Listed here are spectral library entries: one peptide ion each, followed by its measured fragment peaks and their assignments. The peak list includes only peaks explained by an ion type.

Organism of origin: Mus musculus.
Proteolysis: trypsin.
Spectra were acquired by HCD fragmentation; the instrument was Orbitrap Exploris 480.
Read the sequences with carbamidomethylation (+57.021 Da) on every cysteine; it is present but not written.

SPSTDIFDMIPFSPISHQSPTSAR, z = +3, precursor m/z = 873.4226
120.081 63 immonium F
157.097 150 a2
185.092 157 b2
247.077 63 DM internal
254.115 62 b3-H2O
272.124 72 b3
332.161 83 PFS internal
394.142 86 FDM internal
401.167 95 PSTD internal
470.186 77 b5-H2O
488.197 231 b5
573.289 88 a6
583.274 81 b6-H2O
590.810 222 y11++
601.278 150 b6
618.322 129 y6
634.326 144 y12++
746.384 140 y7
756.384 999 y14++
812.922 154 y15++
863.386 72 b8
883.440 84 y8
935.961 202 y17++
970.481 125 y9
994.422 73 b9
1009.496 257 y18++
1009.995 350 y18++ M+1
1066.546 66 y10-NH3
1107.503 90 b10
1123.560 71 y20++
1180.602 203 y11
1267.640 92 y12
1511.760 447 y14
Confidence in the match: 0.99

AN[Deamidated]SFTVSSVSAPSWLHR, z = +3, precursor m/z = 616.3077
120.081 155 immonium F
159.092 48 immonium W
159.113 40 VS-CO internal
173.128 83 TV-CO internal
175.071 45 SS internal
175.119 114 y1
187.072 138 b2
187.106 40 VS internal
201.123 59 TV internal
256.094 49 b3-H2O
256.130 90 SAP internal
274.104 82 b3
312.179 86 y2
398.217 373 y6++
425.263 84 y3
433.735 47 y7++
477.254 37 y8++
504.207 40 b5-H2O
603.280 53 b6-H2O
611.342 116 y4
613.818 95 y11++
621.294 45 b6
663.353 52 y12++
698.374 199 y5
713.877 55 y13++
778.401 46 y6-NH3
795.427 999 y6
866.463 200 y7
953.496 515 y8
963.444 76 b10-H2O
1052.560 95 y9
1139.597 82 y10
1226.630 155 y11
Confidence in the match: 0.98

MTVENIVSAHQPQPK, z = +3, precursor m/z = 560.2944
110.071 493 immonium H
129.102 722 y1-H2O
147.113 498 y1
205.102 732 a2
215.085 361 b2-H2O
233.096 482 b2
244.165 624 y2
343.161 346 VEN internal
469.278 502 y4
496.273 390 y9++
609.839 323 y11++
665.338 302 y12-H2O++
674.356 576 y12++
723.887 498 y13++
774.418 418 y14++
892.465 999 y8
991.527 854 y9
Confidence in the match: 0.99

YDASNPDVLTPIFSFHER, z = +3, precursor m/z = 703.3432
120.081 83 immonium F
136.076 454 immonium Y
175.119 48 y1
183.149 108 PI-CO internal
202.083 38 SN internal
211.144 52 PI internal
213.087 175 PD internal
215.139 34 LT internal
251.103 138 a2
279.098 334 b2
312.155 220 PDV internal
350.134 104 b3
411.699 47 y6++
419.155 50 b4-H2O
425.240 77 PDVL internal
437.167 37 b4
441.218 41 y3
516.767 213 y8++
526.288 84 PDVLT internal
533.199 45 b5-H2O
551.210 54 b5
567.295 72 y9++
588.290 57 y4
675.322 142 y5
763.284 63 b7
770.403 60 y13-H2O++
779.408 112 y13++
822.390 319 y6
862.357 79 b8
935.475 81 y7
1032.526 999 y8
1133.576 313 y9
1246.658 175 y10
1345.724 47 y11
Confidence in the match: 0.99